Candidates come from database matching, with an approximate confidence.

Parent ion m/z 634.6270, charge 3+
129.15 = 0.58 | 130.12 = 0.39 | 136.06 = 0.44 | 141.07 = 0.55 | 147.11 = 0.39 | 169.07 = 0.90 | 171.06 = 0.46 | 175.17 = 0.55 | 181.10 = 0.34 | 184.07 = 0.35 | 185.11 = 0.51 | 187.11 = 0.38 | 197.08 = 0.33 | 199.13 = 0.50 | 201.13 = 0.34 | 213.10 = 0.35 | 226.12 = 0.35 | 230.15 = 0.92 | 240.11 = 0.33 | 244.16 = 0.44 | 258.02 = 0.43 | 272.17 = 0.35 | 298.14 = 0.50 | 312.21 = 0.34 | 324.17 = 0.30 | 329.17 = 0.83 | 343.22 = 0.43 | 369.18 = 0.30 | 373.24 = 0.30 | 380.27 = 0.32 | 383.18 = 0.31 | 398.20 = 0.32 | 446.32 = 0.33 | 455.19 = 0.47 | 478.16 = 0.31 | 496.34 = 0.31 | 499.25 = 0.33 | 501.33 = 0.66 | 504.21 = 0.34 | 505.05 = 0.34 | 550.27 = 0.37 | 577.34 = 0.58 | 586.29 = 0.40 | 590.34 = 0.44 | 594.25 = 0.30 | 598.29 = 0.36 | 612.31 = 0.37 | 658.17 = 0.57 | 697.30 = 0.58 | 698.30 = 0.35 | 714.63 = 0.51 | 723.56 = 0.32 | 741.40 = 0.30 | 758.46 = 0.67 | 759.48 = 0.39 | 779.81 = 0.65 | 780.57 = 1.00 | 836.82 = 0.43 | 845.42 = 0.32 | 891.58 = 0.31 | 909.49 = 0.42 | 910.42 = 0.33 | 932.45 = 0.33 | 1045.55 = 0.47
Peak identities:
y1 +R 175.17
y3 +PG 329.17
y4 +S[Phospho] 496.34
y9(2+) 504.21
b2 +AG 129.15
b3 +E 258.02
b5 +QD 501.33
b6 +P 598.29
b7 +V 697.30
y7-H3PO4 741.40
b4-NH3 369.18
a3 230.15
Peptide candidates:
- AGEQDPVPTPAELTS[Phospho]PGR (prob. 98%)
PTMs: phosphorylation on S15; Molecular formula: C77H125N22O32P; Intensity explained: 22%; Cleavages seen: 9 of 17; Protein match: Sorbin and SH3 domain-containing protein 1 (Sorbs1, Q62417); Residues: 171-188; Taxon: Mus musculus; Residues whose order the peaks leave open: A1-G2, Q4-D5, P8-T9, P10-T14, P16-G17

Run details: The sample material stems from Mus musculus. MS/MS acquired on Orbitrap Fusion Lumos. Fragments were measured at unit resolution, so match them within 0.5 m/z.